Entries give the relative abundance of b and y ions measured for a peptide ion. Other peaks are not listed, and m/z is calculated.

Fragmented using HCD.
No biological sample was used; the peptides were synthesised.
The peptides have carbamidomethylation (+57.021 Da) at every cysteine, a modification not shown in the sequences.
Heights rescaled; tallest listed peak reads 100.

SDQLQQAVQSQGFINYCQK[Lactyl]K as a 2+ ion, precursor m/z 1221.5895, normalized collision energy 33
147.113 = 7% y1
203.066 = 17% b2
331.125 = 100% b3
347.229 = 35% y2
444.209 = 37% b4
475.287 = 7% y3
572.267 = 19% b5
700.326 = 13% b6
771.363 = 24% b7
870.432 = 14% b8
1229.598 = 14% y9

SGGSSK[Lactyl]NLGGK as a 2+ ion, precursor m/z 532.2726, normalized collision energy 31
145.061 = 96% b2
147.113 = 100% y1
202.082 = 50% b3
204.134 = 59% y2
261.156 = 53% y3
289.114 = 26% b4
344.703 = 21% y6^2
374.240 = 41% y4
388.219 = 7% y7^2
402.198 = 19% b8^2
431.735 = 47% y8^2
460.246 = 69% y9^2
488.757 = 6% y10^2
576.262 = 30% b6
688.399 = 7% y6
775.431 = 43% y7
803.389 = 4% b8
860.411 = 14% b9
862.463 = 15% y8
917.432 = 2% b10
919.484 = 35% y9
976.506 = 13% y10

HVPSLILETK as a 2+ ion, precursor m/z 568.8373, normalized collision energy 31
147.113 = 12% y1
237.135 = 100% b2
248.160 = 12% y2
324.197 = 2% b6^2
377.203 = 9% y3
380.739 = 1% b7^2
450.774 = 4% y8^2
490.287 = 17% y4
534.303 = 1% b5
603.371 = 4% y5
647.388 = 3% b6
716.455 = 2% y6
803.487 = 3% y7
889.514 = 1% b8
900.540 = 70% y8
990.562 = 1% b9
999.608 = 1% y9

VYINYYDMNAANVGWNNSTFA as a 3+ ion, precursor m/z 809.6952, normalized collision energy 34
237.123 = 99% y2
263.139 = 100% b2
338.171 = 5% y3
376.223 = 17% b3
490.266 = 16% b4
653.329 = 20% b5
816.393 = 7% b6
896.390 = 14% y8
931.420 = 27% b7
1062.460 = 14% b8
1176.503 = 7% b9
1247.540 = 19% b10

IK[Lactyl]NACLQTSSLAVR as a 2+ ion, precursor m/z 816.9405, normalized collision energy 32
175.119 = 100% y1
274.187 = 24% y2
314.207 = 63% b2
345.224 = 14% y3
431.243 = 1% y8^2
458.309 = 2% y4
499.287 = 9% b4
545.341 = 3% y5
632.373 = 20% y6
659.318 = 3% b5
733.420 = 45% y7
861.479 = 46% y8
974.563 = 29% y9
1359.694 = 13% b12

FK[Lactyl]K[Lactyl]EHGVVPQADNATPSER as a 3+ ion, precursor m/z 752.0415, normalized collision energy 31
175.119 = 12% y1
244.627 = 3% y4^2
304.162 = 1% y2
348.192 = 12% b2
391.194 = 3% y3
407.708 = 3% b5^2
436.219 = 20% b6^2
445.204 = 1% y8^2
485.753 = 18% b7^2
488.246 = 45% y4
535.287 = 12% b8^2
544.752 = 2% y10^2
548.308 = 2% b3
583.814 = 9% b9^2
589.294 = 29% y5
593.278 = 71% y11^2
642.813 = 6% y12^2
647.843 = 7% b10^2
660.331 = 19% y6
677.350 = 3% b4
740.875 = 1% b12^2
774.374 = 32% y7
797.897 = 1% b13^2
814.409 = 9% b5
833.415 = 2% b14^2
871.431 = 8% b6
883.939 = 1% b15^2
889.401 = 31% y8
953.966 = 1% y17^2
960.438 = 47% y9
970.499 = 42% b7
1069.568 = 100% b8
1088.497 = 9% y10
1185.549 = 29% y11
1284.618 = 2% y12
1294.679 = 1% b10
1365.716 = 1% b11
1440.708 = 1% y14

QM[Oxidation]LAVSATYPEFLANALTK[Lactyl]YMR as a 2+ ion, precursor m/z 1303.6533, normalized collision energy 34
175.119 = 23% y1
276.101 = 100% b2
389.185 = 29% b3
460.222 = 47% b4
559.291 = 20% b5
1788.899 = 26% y14